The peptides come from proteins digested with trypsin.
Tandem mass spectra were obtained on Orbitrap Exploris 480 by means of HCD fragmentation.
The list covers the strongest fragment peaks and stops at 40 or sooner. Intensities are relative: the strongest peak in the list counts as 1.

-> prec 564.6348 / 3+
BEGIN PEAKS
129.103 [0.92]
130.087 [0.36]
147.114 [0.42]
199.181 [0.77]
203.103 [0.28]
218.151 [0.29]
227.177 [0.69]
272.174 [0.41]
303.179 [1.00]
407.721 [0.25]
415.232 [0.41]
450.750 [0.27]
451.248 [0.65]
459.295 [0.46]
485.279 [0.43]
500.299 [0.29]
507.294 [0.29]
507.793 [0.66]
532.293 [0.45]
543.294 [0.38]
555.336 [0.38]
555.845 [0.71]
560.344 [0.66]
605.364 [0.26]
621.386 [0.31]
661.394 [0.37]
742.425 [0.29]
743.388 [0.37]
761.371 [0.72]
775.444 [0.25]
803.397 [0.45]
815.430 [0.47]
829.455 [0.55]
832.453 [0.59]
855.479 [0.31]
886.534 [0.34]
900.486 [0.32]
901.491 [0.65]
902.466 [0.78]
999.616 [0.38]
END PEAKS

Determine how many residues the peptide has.
Length: 17 residues.

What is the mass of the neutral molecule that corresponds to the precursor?
In daltons, 1690.883, from (m/z − 1.00728) × 3.

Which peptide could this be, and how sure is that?
TTDKLDSVGNTTAAVAK
Confidence: almost certain, 99%

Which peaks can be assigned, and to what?
129.103 → y1-18
130.087 → y1-17
147.114 → y1
203.103 → b2
218.151 → y2
459.295 → y5
560.344 → y6
661.394 → y7
761.371 → b7
815.430 → y9-17
832.453 → y9